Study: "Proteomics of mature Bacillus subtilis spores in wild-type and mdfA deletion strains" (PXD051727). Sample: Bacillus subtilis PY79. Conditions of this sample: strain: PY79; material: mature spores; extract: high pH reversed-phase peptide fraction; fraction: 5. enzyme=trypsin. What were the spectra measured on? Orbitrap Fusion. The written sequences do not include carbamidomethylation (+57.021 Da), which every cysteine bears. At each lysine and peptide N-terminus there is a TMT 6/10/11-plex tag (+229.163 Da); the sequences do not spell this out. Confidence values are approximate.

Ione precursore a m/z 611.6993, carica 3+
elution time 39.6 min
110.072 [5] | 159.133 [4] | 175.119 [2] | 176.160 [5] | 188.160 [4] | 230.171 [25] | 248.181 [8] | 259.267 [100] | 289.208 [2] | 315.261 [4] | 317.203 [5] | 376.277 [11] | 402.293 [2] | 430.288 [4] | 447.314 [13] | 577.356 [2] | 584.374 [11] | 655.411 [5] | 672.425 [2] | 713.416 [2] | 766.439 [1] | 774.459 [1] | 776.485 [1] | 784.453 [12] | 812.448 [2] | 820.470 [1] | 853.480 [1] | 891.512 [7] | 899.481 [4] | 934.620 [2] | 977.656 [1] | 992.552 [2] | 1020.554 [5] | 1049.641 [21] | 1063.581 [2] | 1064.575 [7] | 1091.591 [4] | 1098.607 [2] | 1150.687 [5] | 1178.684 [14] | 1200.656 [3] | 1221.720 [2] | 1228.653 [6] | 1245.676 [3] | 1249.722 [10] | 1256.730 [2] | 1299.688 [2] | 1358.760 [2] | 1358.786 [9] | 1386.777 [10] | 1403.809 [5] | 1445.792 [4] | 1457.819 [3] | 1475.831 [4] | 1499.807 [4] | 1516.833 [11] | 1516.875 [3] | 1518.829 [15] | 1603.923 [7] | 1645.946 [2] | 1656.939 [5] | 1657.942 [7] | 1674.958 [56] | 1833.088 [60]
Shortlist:
1. SIFKDEAHAK - 0.99
Mods: only the fixed ones | Mass error: -0.2 ppm | Intensity explained: 45% | From protein: Uncharacterized protein YtxK (ytxK, P37876) | Protein positions: 273-282 | Observed mass: 1832.076 Da | Order not fixed by the main ion series: none
Matched peaks:
110.072 [5] imm(H) | 159.133 [4] unknown | 175.119 [2] unknown | 176.160 [5] unknown | 188.160 [4] unknown | 230.171 [25] whole tag | 248.181 [8] unknown | 259.267 [100] unknown | 289.208 [2] a1 | 315.261 [4] unknown | 317.203 [5] b1 | 376.277 [11] y1 | 402.293 [2] a2 | 430.288 [4] b2 | 447.314 [13] y2 | 577.356 [2] b3 | 584.374 [11] y3 | 655.411 [5] y4 | 672.425 [2] unknown | 713.416 [2] unknown | 766.439 [1] y5-H2O | 774.459 [1] unknown | 776.485 [1] unknown | 784.453 [12] y5 | 812.448 [2] unknown | 820.470 [1] unknown | 853.480 [1] unknown | 891.512 [7] unknown | 899.481 [4] y6 | 934.620 [2] b4 | 977.656 [1] unknown | 992.552 [2] unknown | 1020.554 [5] unknown | 1049.641 [21] b5 | 1063.581 [2] unknown | 1064.575 [7] unknown | 1091.591 [4] unknown | 1098.607 [2] unknown | 1150.687 [5] a6 | 1178.684 [14] b6 | 1200.656 [3] unknown | 1221.720 [2] a7 | 1228.653 [6] unknown | 1245.676 [3] unknown | 1249.722 [10] b7 | 1256.730 [2] y7 | 1299.688 [2] unknown | 1358.760 [2] unknown | 1358.786 [9] a8 | 1386.777 [10] b8 | 1403.809 [5] y8 | 1445.792 [4] unknown | 1457.819 [3] b9 | 1475.831 [4] unknown | 1499.807 [4] unknown | 1516.833 [11] unknown | 1516.875 [3] unknown | 1518.829 [15] unknown | 1603.923 [7] unknown | 1645.946 [2] unknown | 1656.939 [5] unknown | 1657.942 [7] unknown | 1674.958 [56] unknown | 1833.088 [60] parent